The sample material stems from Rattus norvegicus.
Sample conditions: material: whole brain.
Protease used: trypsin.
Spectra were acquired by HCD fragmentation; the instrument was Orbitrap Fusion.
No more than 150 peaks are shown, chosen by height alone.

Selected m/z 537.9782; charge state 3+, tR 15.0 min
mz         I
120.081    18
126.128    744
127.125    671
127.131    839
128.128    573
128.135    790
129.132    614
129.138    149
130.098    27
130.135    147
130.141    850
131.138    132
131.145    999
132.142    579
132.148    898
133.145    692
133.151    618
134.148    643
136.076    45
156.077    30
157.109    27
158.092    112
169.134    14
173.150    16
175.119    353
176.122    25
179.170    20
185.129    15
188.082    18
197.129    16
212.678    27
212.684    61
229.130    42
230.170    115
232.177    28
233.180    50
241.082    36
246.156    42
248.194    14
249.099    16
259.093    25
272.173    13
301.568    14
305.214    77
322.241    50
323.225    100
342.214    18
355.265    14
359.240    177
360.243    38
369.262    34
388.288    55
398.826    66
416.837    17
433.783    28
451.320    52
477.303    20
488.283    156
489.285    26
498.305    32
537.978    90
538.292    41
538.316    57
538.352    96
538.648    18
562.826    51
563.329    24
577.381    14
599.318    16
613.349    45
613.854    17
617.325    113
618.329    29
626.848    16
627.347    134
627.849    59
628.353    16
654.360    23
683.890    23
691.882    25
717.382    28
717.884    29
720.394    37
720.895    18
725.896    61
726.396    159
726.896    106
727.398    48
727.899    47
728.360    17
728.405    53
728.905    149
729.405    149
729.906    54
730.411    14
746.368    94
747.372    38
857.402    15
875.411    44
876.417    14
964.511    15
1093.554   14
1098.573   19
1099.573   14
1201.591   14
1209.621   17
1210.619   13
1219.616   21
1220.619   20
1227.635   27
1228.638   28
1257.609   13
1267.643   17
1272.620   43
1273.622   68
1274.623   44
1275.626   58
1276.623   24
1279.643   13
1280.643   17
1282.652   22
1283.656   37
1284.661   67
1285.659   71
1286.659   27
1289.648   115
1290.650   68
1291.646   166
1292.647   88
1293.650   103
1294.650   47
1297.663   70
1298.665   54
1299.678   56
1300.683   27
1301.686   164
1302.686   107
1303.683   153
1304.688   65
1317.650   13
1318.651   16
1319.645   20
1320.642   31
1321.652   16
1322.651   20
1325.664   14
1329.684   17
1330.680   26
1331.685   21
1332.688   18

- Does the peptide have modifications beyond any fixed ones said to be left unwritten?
  The answer is yes: a TMTpro tag on the N-terminus and a TMTpro tag on K1.

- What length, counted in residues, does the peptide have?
  Residues: 8.

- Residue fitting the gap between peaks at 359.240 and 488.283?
  The interval measures 129.043 and matches glutamate (E), residue mass 129.043.

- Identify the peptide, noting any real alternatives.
  [+304.2071]-K[+304.2071]EEEELAR
Chance of being right: 0.99

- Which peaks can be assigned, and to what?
  175.119: y1 +R | 246.156: y2 +A | 359.240: y3 +L | 488.283: y4 +E | 617.325: y5 +E | 746.368: y6 +E | 875.411: y7 +E | 369.262: b1 2+ +[+304.2071]-K[+304.2071] | 433.783: b2 2+ +E | 498.305: b3 2+ +E | 562.826: b4 2+ +E | 627.347: b5 2+ +E | 683.890: b6 2+ +L | 157.109: y1-H2O | 158.092: y1-NH3 | 229.130: y2-NH3 | 342.214: y3-NH3 | 599.318: y5-H2O | 728.360: y6-H2O | 857.402: y7-H2O | 537.978: prec 3+ | 305.214: whole tag | 126.128: reporter | 127.125: reporter | 127.131: reporter | 128.128: reporter | 128.135: reporter | 129.132: reporter | 129.138: reporter | 130.135: reporter | 130.141: reporter | 131.138: reporter | 131.145: reporter | 132.142: reporter | 132.148: reporter | 133.145: reporter | 133.151: reporter | 134.148: reporter | 176.122: y1 isotope | 360.243: y3 isotope | 489.285: y4 isotope | 538.316: prec 3+ isotope | 538.648: prec 3+ 2nd isotope | 563.329: b4 2+ isotope | 618.329: y5 isotope | 627.849: b5 2+ isotope | 628.353: b5 2+ 2nd isotope | 747.372: y6 isotope | 876.417: y7 isotope

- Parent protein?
  STAM-binding protein (Stambp, Q8R424), residues 127 to 134.

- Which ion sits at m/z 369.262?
  m/z 369.262 is identified as b1 2+, representing the first residue (K), charge 2+.

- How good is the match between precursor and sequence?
  Error +0.2 ppm vs. calculated m/z 537.9781.

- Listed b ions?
  b1, b2, b3, b4, b5 and b6.